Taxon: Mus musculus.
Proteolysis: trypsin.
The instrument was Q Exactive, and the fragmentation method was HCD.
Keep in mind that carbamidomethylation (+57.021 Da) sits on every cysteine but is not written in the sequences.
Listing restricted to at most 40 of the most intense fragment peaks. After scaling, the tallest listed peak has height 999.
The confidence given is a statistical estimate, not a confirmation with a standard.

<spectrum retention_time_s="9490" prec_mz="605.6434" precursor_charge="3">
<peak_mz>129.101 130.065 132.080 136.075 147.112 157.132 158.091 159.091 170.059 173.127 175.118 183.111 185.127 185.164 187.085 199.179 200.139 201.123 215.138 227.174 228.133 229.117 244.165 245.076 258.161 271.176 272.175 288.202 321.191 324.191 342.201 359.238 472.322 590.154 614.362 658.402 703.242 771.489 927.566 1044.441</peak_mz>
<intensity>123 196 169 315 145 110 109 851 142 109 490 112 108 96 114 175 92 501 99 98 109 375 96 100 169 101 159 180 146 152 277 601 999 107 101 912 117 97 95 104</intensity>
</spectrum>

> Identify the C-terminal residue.
Arginine (R).

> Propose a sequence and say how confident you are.
EVLLDEDDDLWIALR
Chance of being right: 99%

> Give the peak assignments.
y1 +R 175.118
y2 +L 288.202
y3 +A 359.238
y4 +I 472.322
y5 +W 658.402
y6 +L 771.489
b2 +EV 229.117
b3 +L 342.201
b9 1044.441
y1-NH3 158.091
y2-NH3 271.176
y5-NH3(2+) 321.191
b3-H2O 324.191
a2 201.123
int. IA-CO 157.132
int. IA 185.127
int. LL-CO 199.179
int. LL 227.174
int. DE 245.076
immonium W 159.091

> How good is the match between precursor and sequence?
Taking 605.6439 as the calculated m/z, the error equals -0.8 ppm.

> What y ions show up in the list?
y1, y2, y3, y4, y5 and y6.

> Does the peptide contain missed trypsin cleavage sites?
Missed cleavages: none.